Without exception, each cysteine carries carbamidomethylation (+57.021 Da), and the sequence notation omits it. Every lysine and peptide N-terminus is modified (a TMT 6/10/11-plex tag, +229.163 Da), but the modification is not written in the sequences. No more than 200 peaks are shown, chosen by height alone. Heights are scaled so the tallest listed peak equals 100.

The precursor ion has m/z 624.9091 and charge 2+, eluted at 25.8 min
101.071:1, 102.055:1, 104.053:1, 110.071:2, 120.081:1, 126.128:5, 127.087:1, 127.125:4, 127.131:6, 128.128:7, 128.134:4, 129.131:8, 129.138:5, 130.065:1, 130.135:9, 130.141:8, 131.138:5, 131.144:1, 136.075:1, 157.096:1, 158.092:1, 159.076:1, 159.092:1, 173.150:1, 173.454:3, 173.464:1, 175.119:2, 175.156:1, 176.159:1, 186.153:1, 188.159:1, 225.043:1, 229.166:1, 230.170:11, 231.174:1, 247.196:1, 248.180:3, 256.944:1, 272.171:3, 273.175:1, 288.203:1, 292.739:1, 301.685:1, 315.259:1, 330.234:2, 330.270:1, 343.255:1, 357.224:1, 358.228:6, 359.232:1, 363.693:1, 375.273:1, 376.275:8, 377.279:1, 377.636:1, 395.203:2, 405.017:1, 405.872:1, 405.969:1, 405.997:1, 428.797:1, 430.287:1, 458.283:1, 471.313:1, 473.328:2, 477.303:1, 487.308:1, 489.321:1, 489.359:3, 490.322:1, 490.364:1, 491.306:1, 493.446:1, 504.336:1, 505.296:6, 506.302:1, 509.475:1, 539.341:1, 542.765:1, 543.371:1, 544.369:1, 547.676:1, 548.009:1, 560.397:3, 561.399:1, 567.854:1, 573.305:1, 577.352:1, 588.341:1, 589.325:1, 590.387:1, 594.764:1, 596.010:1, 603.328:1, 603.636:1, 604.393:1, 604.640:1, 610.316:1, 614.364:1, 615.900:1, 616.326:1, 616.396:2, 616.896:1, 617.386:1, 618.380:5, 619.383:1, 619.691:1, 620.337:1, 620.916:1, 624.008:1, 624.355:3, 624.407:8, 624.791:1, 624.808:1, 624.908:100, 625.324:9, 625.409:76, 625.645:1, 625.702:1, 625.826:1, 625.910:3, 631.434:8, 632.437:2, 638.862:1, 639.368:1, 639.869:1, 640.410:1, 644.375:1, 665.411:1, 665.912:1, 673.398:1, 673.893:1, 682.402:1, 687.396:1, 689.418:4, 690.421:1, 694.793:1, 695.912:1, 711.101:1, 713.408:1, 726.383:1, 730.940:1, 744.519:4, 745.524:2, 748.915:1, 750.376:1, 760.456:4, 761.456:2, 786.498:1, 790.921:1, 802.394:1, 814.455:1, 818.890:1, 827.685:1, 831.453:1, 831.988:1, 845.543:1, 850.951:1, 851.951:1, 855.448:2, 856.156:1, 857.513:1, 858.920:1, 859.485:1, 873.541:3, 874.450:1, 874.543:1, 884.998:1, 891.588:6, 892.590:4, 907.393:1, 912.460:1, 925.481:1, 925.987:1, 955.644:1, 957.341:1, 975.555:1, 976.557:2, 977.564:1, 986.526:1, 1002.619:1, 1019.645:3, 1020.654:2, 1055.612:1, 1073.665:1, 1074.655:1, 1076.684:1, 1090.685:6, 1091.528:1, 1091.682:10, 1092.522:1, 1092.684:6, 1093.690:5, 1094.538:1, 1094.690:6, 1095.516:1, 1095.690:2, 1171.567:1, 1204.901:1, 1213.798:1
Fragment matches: 624.908 -> p 2+; 625.409 -> p 2+ iso1; 230.170 -> tag ion; 130.135 -> reporter; 376.275 -> y1; 129.131 -> reporter; 130.141 -> reporter; 631.434 -> y4; 128.128 -> reporter; 891.588 -> y6; 127.131 -> reporter; 358.228 -> b1; 505.296 -> b2; 129.138 -> reporter; 126.128 -> reporter; 131.138 -> reporter; 618.380 -> b3; 128.134 -> reporter; 760.456 -> b5; 127.125 -> reporter; 744.519 -> y5; 892.590 -> y6 iso1; 689.418 -> b4; 489.359 -> y2; 560.397 -> y3; 873.541 -> b6; 616.396 -> p-NH3 2+; 761.456 -> b5 iso1; 745.524 -> y5 iso1; 330.234 -> a1; 632.437 -> y4 iso1; 874.543 -> b6 iso1; 590.387 -> a3; 616.896 -> p-NH3 2+ iso1; 506.302 -> b2 iso1; 377.279 -> y1 iso1; 477.303 -> a2; 690.421 -> b4 iso1; 561.399 -> y3 iso1; 619.383 -> b3 iso1; 359.232 -> b1 iso1; 615.900 -> p-H2O 2+; 120.081 -> imm(F); 101.071 -> imm(Q); 543.371 -> y3-NH3; 490.364 -> y2 iso1; 845.543 -> a6; 231.174 -> tag ion iso1; 131.144 -> reporter
Potential peptides:
1. QFIAAIK (99%)
Modified residues: only the fixed ones
Calculated monoisotopic mass: 1247.8007 Da
Error: +2.3 ppm
Intensity explained: 69%
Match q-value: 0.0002
Source protein: Rho GTPase-activating protein 27 (ARHGAP27, Q6ZUM4)
Species: Homo sapiens
Neutral mass: 1247.804 Da

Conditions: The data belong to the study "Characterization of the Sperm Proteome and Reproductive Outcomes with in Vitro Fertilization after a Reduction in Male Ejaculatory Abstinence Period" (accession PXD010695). Species sampled: Homo sapiens. Experimental condition: material: sperm from semen; clinical group: normal. The digest was prepared with trypsin. Acquisition: HCD on Orbitrap Fusion.